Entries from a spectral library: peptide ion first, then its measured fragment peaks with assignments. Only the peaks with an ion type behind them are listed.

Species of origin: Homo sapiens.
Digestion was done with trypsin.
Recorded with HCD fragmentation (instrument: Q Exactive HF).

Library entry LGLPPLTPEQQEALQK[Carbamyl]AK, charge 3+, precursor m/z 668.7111
147.113	54	y1
171.113	35	b2
187.145	33	internal-LT-CO
199.108	36	internal-TP
215.139	28	internal-LT
218.150	40	y2
227.102	35	internal-PE
268.167	28	internal-GLP
284.197	34	b3
308.197	52	internal-LPP
355.161	40	internal-PEQ
389.250	38	y3
409.245	69	internal-PPLT
500.286	29	y4-NH3
517.311	56	y4
591.385	37	b6
612.261	27	internal-PEQQE
630.395	70	y5
635.342	100	internal-PPLTPE
648.333	38	y11-NH3++
656.848	42	y11++
664.440	37	a7
674.425	37	b7-H2O
692.436	86	b7
701.431	88	y6
830.473	74	y7
852.451	48	y15-NH3++
860.964	82	y15++
958.531	33	y8
Probability: 0.90